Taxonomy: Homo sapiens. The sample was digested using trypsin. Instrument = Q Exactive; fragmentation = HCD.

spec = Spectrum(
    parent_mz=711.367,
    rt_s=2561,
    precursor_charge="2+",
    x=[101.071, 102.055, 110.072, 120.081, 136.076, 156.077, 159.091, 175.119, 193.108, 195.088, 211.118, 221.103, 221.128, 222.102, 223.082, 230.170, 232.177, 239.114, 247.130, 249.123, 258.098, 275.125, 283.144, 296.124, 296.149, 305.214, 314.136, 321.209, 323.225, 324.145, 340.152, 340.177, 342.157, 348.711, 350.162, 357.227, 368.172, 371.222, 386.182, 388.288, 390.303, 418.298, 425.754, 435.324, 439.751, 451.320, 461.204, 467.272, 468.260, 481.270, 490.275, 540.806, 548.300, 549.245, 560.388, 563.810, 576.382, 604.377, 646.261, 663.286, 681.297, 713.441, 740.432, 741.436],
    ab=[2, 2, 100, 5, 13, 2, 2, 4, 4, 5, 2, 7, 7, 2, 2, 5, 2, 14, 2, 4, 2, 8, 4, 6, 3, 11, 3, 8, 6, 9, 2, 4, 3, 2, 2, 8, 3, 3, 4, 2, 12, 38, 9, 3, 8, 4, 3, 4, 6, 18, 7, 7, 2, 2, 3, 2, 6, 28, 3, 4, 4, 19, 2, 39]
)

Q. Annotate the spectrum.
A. 110.07 -> imm H, 120.08 -> imm F, 136.08 -> imm Y, 159.09 -> imm W, 211.12 -> int. HT-28, 221.10 -> int. HT-18, 221.13 -> int. TF-28, 239.11 -> int. HT, 247.13 -> int. HH-28, 249.12 -> int. TF, 275.13 -> int. HH, 296.12 -> y2, 296.15 -> int. WH-28, 305.21 -> intact tag, 324.15 -> int. WH, 368.17 -> int. HTF-18, 386.18 -> int. HTF, 390.30 -> a1, 418.30 -> b1, 439.75 -> b4(2+), 461.20 -> int. WHH, 481.27 -> b5-18(2+), 490.28 -> b5(2+), 549.25 -> int. HTFY, 563.81 -> b6(2+), 576.38 -> a2, 604.38 -> b2, 663.29 -> y5-18, 681.30 -> y5, 713.44 -> a3, 741.44 -> b3

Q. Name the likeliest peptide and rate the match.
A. (tmtpro)-IWHHTFYN
Probability: 95%

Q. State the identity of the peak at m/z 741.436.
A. m/z: 741.436 | Ion: b3 | Description: the first 3 residues (IWH), charge 1+

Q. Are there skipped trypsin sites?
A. None present.

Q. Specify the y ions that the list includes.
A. y2 and y5.